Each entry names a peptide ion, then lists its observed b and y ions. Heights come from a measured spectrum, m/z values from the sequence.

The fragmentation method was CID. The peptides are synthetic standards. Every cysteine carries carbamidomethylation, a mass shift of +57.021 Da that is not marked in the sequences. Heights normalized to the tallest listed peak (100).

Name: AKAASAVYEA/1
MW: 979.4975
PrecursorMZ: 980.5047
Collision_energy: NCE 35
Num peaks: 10
382.161 4 y3
429.246 3 b5
500.283 9 b6
599.351 45 b7
639.298 2 y6
710.336 3 y7
762.414 58 b8
781.373 4 y8
891.457 100 b9
909.468 4 y9

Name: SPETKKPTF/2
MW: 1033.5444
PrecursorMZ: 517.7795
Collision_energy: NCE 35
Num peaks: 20
166.086 7 y1
185.092 21 b2
267.134 10 y2
314.135 22 b3
361.216 5 y6++
364.187 30 y3
384.716 3 b7++
415.182 19 b4
425.737 51 y7++
435.240 44 b8++
474.263 100 y8++
492.282 38 y4
543.277 16 b5
620.377 27 y5
671.372 33 b6
721.424 77 y6
768.425 3 b7
850.467 34 y7
869.473 3 b8
947.520 2 y8

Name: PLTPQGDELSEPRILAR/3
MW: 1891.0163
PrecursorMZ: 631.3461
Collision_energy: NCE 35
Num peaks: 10
211.144 4 b2
312.192 9 b3
363.243 8 y6++
527.822 15 y9++
592.343 6 y10++
678.367 7 y12++
742.397 4 y13++
790.923 100 y14++
841.447 50 y15++
897.989 5 y16++

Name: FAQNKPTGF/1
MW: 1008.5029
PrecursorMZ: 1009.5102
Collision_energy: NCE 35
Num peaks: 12
324.155 4 y3
347.171 21 b3
421.208 45 y4
461.214 56 b4
549.303 49 y5
589.309 100 b5
663.346 64 y6
686.362 20 b6
787.410 25 b7
791.405 14 y7
844.431 52 b8
862.442 5 y8

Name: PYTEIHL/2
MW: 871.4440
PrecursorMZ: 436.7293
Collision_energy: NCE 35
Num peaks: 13
132.102 4 y1
261.123 31 b2
269.161 11 y2
362.171 13 b3
371.182 87 b6++
382.245 24 y3
388.203 2 y6++
491.214 17 b4
511.287 7 y4
604.298 7 b5
612.335 100 y5
741.357 7 b6
775.398 20 y6

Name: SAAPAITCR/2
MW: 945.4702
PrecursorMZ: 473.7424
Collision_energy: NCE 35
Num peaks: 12
159.076 5 b2
230.114 12 b3
335.150 1 y2
359.189 100 y6++
394.708 40 y7++
398.203 2 b5
436.197 9 y3
511.287 6 b6
549.281 3 y4
620.318 2 y5
717.371 34 y6
788.408 5 y7

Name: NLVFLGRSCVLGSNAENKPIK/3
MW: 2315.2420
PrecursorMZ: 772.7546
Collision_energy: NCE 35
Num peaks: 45
228.134 2 b2
327.203 14 b3
357.250 7 y3
400.742 1 b7++
457.259 3 y8++
474.271 4 b4
485.345 2 y4
500.775 6 y9++
524.274 3 b9++
529.285 6 y10++
573.808 3 b10++
585.828 7 y11++
587.355 4 b5
599.388 6 y5
630.350 4 b11++
635.362 4 y12++
644.377 2 b6
658.861 4 b12++
702.377 3 b13++
715.377 3 y13++
728.430 9 y6
759.398 6 b14++
794.917 5 b15++
799.467 7 y7
800.478 5 b7
836.944 2 y15++
859.438 3 b16++
865.454 26 y16++
887.510 2 b8
913.510 14 y8
916.460 2 b17++
921.996 25 y17++
980.507 4 b18++
995.531 100 y18++
1000.542 9 y9
1029.033 4 b19++
1045.065 66 y19++
1047.540 6 b9
1057.564 22 y10
1085.576 7 b20++
1146.609 12 b10
1170.648 8 y11
1259.693 7 b11
1316.714 2 b12
1403.746 1 b13

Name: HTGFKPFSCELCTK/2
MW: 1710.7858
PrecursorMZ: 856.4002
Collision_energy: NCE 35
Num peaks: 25
408.191 5 y3
443.204 10 b4
521.275 12 y4
571.299 20 b5
635.302 5 y10++
650.318 5 y5
668.352 5 b6
732.824 7 b12++
737.347 15 y12++
783.347 22 b13++
787.871 41 y13++
810.348 10 y6
815.420 7 b7
897.380 10 y7
902.452 2 b8
1044.449 7 y8
1062.483 5 b9
1141.502 100 y9
1191.525 10 b10
1269.597 12 y10
1304.609 7 b11
1416.665 5 y11
1464.640 2 b12
1473.687 22 y12
1574.734 2 y13

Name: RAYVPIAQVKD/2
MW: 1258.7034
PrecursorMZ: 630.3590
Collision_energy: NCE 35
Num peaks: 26
228.146 8 b2
262.140 17 y2
294.169 5 b5++
337.198 1 y6++
350.711 5 b6++
361.208 12 y3
386.229 27 b7++
391.209 3 b3
450.259 13 b8++
489.267 9 y4
490.277 47 b4
499.793 29 b9++
516.790 15 y9++
552.308 17 y10++
560.304 13 y5
563.840 72 b10++
587.330 26 b5
673.388 4 y6
700.414 42 b6
770.441 22 y7
771.451 32 b7
869.509 4 y8
899.510 71 b8
998.578 100 b9
1032.572 3 y9
1103.609 3 y10

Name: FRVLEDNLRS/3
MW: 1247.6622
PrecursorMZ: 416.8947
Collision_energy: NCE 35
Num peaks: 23
245.143 92 y4++
258.668 20 b4++
262.151 45 y2
302.656 33 y5++
304.177 14 b2
323.190 100 b5++
367.177 12 y6++
375.235 65 y3
380.703 71 b6++
403.245 16 b3
423.719 6 y7++
437.725 35 b7++
473.254 10 y8++
489.278 49 y4
494.267 12 b8++
516.329 41 b4
551.304 10 y9++
572.317 33 b9++
604.305 65 y5
645.372 39 b5
733.348 10 y6
760.399 10 b6
874.442 2 b7

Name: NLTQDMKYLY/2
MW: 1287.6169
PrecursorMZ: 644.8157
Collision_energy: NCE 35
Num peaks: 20
182.081 2 y1
228.134 9 b2
295.165 9 y2
329.182 4 b3
457.241 4 b4
458.229 9 y3
497.737 31 b8++
531.252 22 y8++
554.279 100 b9++
572.267 4 b5
586.324 7 y4
587.794 9 y9++
703.308 11 b6
717.364 4 y5
831.403 13 b7
832.391 13 y6
960.450 13 y7
994.466 42 b8
1061.497 24 y8
1107.550 67 b9